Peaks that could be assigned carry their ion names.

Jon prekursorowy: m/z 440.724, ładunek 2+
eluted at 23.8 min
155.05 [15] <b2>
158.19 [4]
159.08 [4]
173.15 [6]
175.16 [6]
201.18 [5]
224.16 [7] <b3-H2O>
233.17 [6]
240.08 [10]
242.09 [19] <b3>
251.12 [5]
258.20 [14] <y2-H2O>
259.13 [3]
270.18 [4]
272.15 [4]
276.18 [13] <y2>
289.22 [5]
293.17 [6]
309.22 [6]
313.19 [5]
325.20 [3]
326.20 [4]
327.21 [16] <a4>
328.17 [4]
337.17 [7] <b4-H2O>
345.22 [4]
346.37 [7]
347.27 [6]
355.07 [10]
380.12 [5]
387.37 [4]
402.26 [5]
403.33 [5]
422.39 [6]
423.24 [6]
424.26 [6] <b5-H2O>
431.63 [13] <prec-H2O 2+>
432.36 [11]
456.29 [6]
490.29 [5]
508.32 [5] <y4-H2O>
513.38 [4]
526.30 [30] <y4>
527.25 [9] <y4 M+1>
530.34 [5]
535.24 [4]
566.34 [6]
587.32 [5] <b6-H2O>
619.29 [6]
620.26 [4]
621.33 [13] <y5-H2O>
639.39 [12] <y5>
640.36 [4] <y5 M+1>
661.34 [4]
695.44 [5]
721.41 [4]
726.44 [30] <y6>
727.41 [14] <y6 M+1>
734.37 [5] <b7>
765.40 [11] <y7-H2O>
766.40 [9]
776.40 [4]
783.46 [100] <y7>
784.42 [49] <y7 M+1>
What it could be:
  PGSISYEK [0.99]
PTMs: none
Elemental formula: C39H61N9O14
Calculated mass: 879.4338 Da
Explained intensity: 64%
Bond coverage: 6 of 7
Observed mass: 879.433 Da
Cleavage: one end was not made by the enzyme
Stretches of unproven order: S5-Y6

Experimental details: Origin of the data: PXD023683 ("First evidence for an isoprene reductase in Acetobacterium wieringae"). Recorded for this sample: organism: enrichment culture (Acetobacterium wieringae and Comamonas sp.); material: cells; medium: H2/bicarbonate minimal medium; treatment: no isoprene; time: 10 days. The peptides result from digestion with trypsin. Instrument used: Orbitrap Fusion Lumos. Fragmentation used: HCD. Fragment tolerance: 0.5 m/z.